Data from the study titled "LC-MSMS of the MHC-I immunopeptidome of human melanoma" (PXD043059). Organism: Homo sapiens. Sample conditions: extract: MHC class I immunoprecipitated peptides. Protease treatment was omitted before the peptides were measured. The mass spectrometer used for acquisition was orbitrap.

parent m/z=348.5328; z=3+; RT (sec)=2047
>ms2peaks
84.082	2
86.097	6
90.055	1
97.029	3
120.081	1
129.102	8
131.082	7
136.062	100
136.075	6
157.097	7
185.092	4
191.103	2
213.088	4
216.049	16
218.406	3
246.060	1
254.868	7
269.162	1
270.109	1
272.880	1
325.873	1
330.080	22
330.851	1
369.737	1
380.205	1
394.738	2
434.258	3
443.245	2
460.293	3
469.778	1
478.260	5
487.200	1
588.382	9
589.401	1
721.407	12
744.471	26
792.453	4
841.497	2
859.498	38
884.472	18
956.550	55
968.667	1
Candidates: {"SPDGVKRITA": "99%"}
Precursor error: -0.5 ppm | Matched intensity: 39% | Bonds covered: 6 of 9 | From protein: Nuclear protein localization protein 4 homolog (NPLOC4, Q8TAT6) | Location: 11-20 | Precursor neutral mass: 1042.577 Da | Order not fixed by the main ion series: G4-V5, K6-I8
Fragment ions: 84.082 Imm-K-NH3 | 86.097 Imm-L/I | 90.055 y1 | 157.097 a2 | 185.092 b2 | 191.103 y2 | 270.109 internal PDG | 469.778 y9-H2O²⁺ | 588.382 y5 | 744.471 y7 | 859.498 y8 | 956.550 y9